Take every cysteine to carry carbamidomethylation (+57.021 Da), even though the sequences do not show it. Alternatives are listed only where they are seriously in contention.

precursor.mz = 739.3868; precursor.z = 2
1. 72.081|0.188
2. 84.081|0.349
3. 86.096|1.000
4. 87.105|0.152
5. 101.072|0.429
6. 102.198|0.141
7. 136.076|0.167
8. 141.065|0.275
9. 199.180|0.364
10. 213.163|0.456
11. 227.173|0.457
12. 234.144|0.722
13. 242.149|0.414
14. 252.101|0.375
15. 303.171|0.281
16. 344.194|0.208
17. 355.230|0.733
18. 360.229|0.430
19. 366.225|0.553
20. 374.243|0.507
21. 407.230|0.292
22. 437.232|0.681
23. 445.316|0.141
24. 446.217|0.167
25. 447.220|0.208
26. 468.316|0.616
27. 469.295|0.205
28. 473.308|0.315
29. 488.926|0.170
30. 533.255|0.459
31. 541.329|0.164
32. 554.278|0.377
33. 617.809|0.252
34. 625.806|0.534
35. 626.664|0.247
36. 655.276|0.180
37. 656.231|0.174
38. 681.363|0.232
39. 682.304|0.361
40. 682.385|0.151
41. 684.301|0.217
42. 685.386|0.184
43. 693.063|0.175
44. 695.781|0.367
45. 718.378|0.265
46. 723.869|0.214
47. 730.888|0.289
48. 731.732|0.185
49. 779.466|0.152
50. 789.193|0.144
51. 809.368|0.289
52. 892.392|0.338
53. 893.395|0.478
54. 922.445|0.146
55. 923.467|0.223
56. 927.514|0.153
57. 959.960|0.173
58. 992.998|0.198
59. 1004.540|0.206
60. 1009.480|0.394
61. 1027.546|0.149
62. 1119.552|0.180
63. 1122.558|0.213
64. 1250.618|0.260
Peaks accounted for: 234.14 = y2, 446.22 = y4, 533.26 = y5, 809.37 = y7, 922.45 = y8, 1009.48 = y9, 1122.56 = y10, 1250.62 = y11, 625.81 = y11(2+), 227.17 = b2, 355.23 = b3, 468.32 = b4, 779.47 = b7-H2O, 927.51 = b8-NH3, 199.18 = a2, 84.08 = imm K-NH3, 86.10 = imm L/I
Sequence: LLQLSLEFSPDSK picked at isotope +1 (0.90)
Elemental formula: C67H109N15O22 | Calculated monoisotopic mass: 1475.7872 Da | Share of listed intensity explained: 36% | Measured neutral mass: 1476.759 Da (M+1 peak) | Order taken from the database: E7-F8, P10-D11, S12-K13

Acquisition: The enzyme used for digestion was trypsin. The peptide ions were fragmented by CID.